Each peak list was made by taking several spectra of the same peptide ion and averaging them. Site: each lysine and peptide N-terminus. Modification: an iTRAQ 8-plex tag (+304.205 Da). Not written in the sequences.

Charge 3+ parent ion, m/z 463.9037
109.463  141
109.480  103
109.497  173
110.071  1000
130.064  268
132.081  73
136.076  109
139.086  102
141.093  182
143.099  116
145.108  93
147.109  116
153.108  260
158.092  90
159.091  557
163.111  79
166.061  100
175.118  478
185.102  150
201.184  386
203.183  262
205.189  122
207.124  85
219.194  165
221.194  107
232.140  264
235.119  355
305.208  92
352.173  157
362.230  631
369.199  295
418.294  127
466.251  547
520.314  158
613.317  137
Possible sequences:
  GWNDFPHGR | 99%
Modified residues: only the fixed ones; Molecular formula: C56[13C]7H88N19[15N]O16; Calculated monoisotopic mass: 1388.6892 Da; Taxon: Arabidopsis thaliana; Order not shown by the fragments: W2-D4
Peak annotations: imm. H 110.071, b1 362.230, imm. W 159.091, y4 466.251, y1 175.118, int. PH 235.119, y3 369.199, y2 232.140, a2 520.314, y3-NH3 352.173, y3(2+) 185.102, y5 613.317, whole tag 305.208, y1-NH3 158.092, int. PH-CO 207.124

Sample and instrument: Sample species: Arabidopsis thaliana. The method of fragmentation was HCD.